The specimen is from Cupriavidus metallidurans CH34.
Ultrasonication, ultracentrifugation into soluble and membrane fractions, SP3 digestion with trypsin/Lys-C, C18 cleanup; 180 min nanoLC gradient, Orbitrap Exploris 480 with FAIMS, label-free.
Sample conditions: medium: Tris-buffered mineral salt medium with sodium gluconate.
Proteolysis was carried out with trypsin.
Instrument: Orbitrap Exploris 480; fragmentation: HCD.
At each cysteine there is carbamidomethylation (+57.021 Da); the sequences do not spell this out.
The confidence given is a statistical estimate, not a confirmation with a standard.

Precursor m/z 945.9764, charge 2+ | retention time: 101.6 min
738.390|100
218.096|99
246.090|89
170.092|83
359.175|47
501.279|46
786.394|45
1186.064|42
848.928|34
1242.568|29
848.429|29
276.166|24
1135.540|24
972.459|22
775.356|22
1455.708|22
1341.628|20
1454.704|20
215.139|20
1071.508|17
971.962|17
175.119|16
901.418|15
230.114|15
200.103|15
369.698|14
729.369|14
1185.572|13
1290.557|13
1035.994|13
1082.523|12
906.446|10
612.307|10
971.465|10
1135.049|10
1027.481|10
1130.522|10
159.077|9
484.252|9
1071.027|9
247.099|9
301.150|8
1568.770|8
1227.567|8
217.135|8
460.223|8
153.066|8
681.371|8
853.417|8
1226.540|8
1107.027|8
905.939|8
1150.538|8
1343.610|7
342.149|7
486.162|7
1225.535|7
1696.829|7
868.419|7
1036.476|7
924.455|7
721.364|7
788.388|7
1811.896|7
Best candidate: EIVQATVLFDPDTGETR
Confidence: probable
Molecular formula: C82H131N21O30
Calculated monoisotopic mass: 1889.9371 Da
Share of listed intensity explained: 7%
Protein match: Aspartyl/glutamyl-tRNA(Asn/Gln) amidotransferase subunit B (gatB, Q1LSE4)
Organism: Cupriavidus metallidurans
Residues whose order the peaks leave open: E1-V7, L8-D10, P11-E15
Peak annotations:
175.12  y1
215.14  a2
276.17  y2
775.36  y7
1150.54  y10